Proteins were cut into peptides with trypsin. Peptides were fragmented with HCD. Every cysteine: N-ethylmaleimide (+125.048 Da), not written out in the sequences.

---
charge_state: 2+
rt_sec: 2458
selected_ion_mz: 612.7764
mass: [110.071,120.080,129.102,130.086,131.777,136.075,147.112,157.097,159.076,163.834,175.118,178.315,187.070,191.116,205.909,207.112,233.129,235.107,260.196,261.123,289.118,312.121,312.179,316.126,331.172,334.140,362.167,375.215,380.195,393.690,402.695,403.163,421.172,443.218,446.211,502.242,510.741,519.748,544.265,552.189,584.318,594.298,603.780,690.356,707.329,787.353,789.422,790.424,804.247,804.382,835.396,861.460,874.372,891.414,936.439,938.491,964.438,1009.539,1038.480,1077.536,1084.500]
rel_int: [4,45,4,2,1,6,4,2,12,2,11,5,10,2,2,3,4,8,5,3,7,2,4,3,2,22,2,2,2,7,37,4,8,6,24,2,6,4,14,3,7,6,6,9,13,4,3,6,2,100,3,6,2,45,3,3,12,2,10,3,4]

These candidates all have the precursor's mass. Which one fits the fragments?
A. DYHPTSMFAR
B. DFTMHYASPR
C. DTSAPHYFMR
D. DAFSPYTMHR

Option D, DAFSPYTMHR. b and y ions matched to peaks: 1 for A, 1 for B, 1 for C and 14 for D.

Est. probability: 99%
Peak annotations:
* 804.382 = y6
* 120.080 = F immonium
* 891.414 = y7
* 402.695 = y6^2+
* 446.211 = y7^2+
* 334.140 = b3
* 544.265 = y4
* 707.329 = y5
* 159.076 = a2
* 175.118 = y1
* 1038.480 = y8
* 187.070 = b2
* 421.172 = b4
* 235.107 = int FS
* 393.690 = y6-H2O^2+
* 136.075 = Y immonium
* 443.218 = y3
* 510.741 = y8-H2O^2+
* 312.179 = y2
* 519.748 = y8^2+
* 787.353 = y6-NH3
* 233.129 = int PY-CO
* 110.071 = H immonium
* 403.163 = b4-H2O
* 207.112 = int FS-CO
* 316.126 = b3-H2O
* 261.123 = int PY